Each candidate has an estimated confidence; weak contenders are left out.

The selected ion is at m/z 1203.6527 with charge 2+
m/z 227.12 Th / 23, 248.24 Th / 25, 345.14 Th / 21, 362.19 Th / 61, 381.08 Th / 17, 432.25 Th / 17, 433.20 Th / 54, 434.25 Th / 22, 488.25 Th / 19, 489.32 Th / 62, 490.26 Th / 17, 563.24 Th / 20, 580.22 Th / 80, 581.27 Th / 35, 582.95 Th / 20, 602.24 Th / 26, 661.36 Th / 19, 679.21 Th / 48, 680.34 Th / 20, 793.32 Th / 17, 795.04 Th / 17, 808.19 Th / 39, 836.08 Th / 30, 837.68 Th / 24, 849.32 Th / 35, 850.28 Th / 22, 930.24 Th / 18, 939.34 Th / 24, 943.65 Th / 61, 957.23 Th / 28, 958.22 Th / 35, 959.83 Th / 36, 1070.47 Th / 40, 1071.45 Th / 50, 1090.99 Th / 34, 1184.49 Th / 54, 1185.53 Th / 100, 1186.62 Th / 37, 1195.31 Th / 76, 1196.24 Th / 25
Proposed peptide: LLFDIMSHLNPYLGIVFANTK
Probability correct: 99%
Modifications: none | Monoisotopic mass: 2405.2817 Da | Precursor error: +3.8 ppm | Backbone bonds with an ion: 13 of 20 | Source protein: DEAD-box ATP-dependent RNA helicase CshB (cshB, P54475) | Location: 235-255 | Species: Bacillus subtilis | Observed mass: 2405.291 Da | Residues the ladder does not order: F3-D4, S7-H8, P11-L13, G14-I15, T20-K21
Identified fragments:
mz,ion
227.12,b2+
248.24,y2+
345.14,y3-NH3+
362.19,y3+
433.20,y4+
434.25,y4+ 13C
489.32,b4+
490.26,b4+ 13C
563.24,y5-NH3+ or y10++
580.22,y5+
581.27,y5+ 13C
602.24,b5+
661.36,y6-H2O+
679.21,y6+
680.34,y6+ 13C
837.68,y15++
849.32,y8+
850.28,y8+ 13C
939.34,b8-H2O+
957.23,b8+
959.83,y17++
1070.47,b9+
1090.99,y19++
1184.49,b10+

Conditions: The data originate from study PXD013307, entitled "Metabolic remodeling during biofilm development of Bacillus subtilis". organism=Bacillus subtilis subsp. subtilis NCIB 3610 = ATCC 6051 = DSM 10. Sample conditions: strain: NCIB 3610; material: pellicle biofilm cells; time: 28 h. Proteins were cut into peptides with trypsin. Fragmentation was done with HCD. MS2 resolution: low (0.5 m/z tolerance).